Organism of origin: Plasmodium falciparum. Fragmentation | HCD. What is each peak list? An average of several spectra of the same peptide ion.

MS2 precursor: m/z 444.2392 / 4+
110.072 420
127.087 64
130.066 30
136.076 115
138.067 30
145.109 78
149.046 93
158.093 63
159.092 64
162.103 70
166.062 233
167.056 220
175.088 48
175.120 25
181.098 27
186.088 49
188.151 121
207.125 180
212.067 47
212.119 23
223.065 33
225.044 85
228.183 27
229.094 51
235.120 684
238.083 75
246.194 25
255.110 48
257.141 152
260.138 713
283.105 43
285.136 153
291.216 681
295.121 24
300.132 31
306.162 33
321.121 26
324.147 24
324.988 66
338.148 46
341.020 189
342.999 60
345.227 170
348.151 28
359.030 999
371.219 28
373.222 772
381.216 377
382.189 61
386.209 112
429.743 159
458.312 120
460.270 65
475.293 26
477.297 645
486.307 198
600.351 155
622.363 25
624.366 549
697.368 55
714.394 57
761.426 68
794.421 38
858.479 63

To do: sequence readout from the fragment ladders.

Precursor: m/z 444.2392; charge: 4+; neutral mass: 1772.928 Da.

With water plus a proton (19.018) as the starting point, the y ladder from the C-terminus reads:
y1 291.216: +272.198 = K(+144.10)
y2 477.297: +186.081 = W
y3 624.366: +147.069 = F
y4 761.426: +137.060 = H
y5 858.479: +97.053 = P
From the final y ion to the whole peptide (MH+): 915.46 = an open gap

b series from the N-terminal end, starting value H+ (1.007):
b1 260.138: +259.131 = D with the terminal +144.10
b2 373.222: +113.084 = L/I
b3 486.307: +113.085 = L/I
b4 600.351: +114.044 = N
b5 714.394: +114.043 = N

The complement of y 858.479 lies 202.07 from b 714.394: a gap consistent with A + M, or C + V, or D + S

Putting the steps together: [+144.1021]-DLLNN[202.07]PHFWK[+144.1021]. This is not a full sequence. Any L could be I.

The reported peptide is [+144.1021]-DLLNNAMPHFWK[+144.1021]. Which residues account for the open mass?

AM accounts for the 202.07 gap (calc. 202.078).
Calculated mass 1772.928 Da; observed 1772.928 Da.

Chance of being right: 0.99
Identified fragments: y(1) at 291.216 | y(2) at 477.297 | y(3) at 624.366 | y(4) at 761.426 | y(4)²⁺ at 381.216 | y(5) at 858.479 | y(5)²⁺ at 429.743 | b(1) at 260.138 | b(2) at 373.222 | b(3) at 486.307 | b(4) at 600.351 | b(5) at 714.394 | y(2)-NH3 at 460.270 | b(5)-NH3 at 697.368 | a(2) at 345.227 | a(3) at 458.312 | int NA-CO at 158.093 | int NA at 186.088 | int PH-CO at 207.125 | int NN at 229.094 | int PH at 235.120 | int HF-CO at 257.141 | int HF at 285.136 | int NNA at 300.132 | int PHF at 382.189 | H immonium at 110.072 | W immonium at 159.092 | cleaved tag at 145.109